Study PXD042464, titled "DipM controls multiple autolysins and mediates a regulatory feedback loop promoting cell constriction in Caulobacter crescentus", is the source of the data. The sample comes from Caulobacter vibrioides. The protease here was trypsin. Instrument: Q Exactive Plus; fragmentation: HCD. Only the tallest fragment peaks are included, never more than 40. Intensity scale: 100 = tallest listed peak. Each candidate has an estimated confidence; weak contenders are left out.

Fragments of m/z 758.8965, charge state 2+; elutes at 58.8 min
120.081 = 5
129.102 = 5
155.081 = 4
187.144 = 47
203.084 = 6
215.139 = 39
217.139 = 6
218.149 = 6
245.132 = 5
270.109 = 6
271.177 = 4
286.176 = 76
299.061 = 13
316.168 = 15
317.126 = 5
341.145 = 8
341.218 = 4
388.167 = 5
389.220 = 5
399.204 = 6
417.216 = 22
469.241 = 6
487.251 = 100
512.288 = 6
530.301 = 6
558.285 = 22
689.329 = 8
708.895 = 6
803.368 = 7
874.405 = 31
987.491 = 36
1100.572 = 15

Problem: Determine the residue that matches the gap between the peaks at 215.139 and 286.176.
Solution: Observed difference: 71.037. Matching residue: alanine (A). Residue mass: 71.037.

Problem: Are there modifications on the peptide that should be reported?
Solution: Modifications to report: none.

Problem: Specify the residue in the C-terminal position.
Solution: K (lysine).

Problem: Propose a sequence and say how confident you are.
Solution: TLAMILANMAPGDAK, 0.99

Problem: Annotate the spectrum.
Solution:
- 129.102: y1-H2O
- 155.081: PG internal
- 187.144: a2
- 203.084: AM internal
- 215.139: b2
- 217.139: MI-CO internal
- 218.149: y2
- 245.132: MI internal
- 270.109: PGD internal
- 286.176: b3
- 316.168: LAM internal
- 317.126: ANM internal
- 341.145: APGD internal
- 388.167: ANMA internal
- 389.220: a4
- 399.204: b4-H2O
- 417.216: b4
- 469.241: y5-H2O
- 487.251: y5
- 512.288: b5-H2O
- 530.301: b5
- 558.285: y6
- 689.329: y7
- 803.368: y8
- 874.405: y9
- 987.491: y10
- 1100.572: y11

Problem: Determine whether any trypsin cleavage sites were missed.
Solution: Count: 0.

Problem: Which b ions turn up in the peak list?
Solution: b2, b3, b4 and b5.